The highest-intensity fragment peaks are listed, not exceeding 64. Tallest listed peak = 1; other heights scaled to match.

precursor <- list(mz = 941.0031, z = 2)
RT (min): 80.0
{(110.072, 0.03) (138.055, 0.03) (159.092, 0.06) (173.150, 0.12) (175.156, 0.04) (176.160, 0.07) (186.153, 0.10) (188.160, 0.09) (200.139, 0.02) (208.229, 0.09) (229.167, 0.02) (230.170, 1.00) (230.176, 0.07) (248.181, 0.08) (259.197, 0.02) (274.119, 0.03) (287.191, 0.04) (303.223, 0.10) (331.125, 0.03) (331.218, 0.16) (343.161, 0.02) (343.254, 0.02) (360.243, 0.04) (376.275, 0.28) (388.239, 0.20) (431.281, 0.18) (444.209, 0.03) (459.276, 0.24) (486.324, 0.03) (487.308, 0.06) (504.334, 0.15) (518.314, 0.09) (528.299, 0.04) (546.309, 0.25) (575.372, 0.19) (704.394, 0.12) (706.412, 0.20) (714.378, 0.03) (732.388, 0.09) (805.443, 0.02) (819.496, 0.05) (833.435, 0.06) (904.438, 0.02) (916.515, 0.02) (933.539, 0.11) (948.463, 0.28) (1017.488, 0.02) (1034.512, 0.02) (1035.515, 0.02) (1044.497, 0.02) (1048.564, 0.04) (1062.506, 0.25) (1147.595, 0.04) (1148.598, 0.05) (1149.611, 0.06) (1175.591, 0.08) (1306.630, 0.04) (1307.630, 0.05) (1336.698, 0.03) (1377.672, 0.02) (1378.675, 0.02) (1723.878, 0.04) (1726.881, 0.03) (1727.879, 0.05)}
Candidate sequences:
* [TMT6plex]-TGASWTDNIMAQK[TMT6plex] | 0.99
Backbone bonds with an ion: 12 of 12 | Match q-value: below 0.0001 | Protein: Arpin (ARPIN, Q7Z6K5) | Measured neutral mass: 1879.992 Da | Order not shown by the fragments: none
Fragment matches:
ion	m/z
imm. W	159.09
cleaved tag	230.17
internal-SW	274.12
a1	303.22
internal-TDN	331.13
b1	331.22
internal-DNI	343.16
a2	360.24
y1	376.28
b2	388.24
a3	431.28
internal-TDNI	444.21
b3	459.28
y2-H2O	486.32
y2-NH3	487.31
y2	504.33
a4	518.31
b4-H2O	528.30
b4	546.31
y3	575.37
a5	704.39
y4	706.41
b5-H2O	714.38
b5	732.39
a6	805.44
y5	819.50
b6	833.44
y6-NH3	916.52
y6	933.54
b7	948.46
a8	1034.51
a8 M+1	1035.52
b8-H2O	1044.50
y7	1048.56
b8	1062.51
a9	1147.60
a9 M+1	1148.60
y8	1149.61
b9	1175.59
b10	1306.63
b10 M+1	1307.63
b11	1377.67
b11 M+1	1378.68

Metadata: The biological source of the sample is Homo sapiens. Conditions of this sample: run type: fraction series; material: cells; fraction: 6. Digestion of the proteins employed trypsin. Spectra were recorded on Q Exactive HF using HCD fragmentation.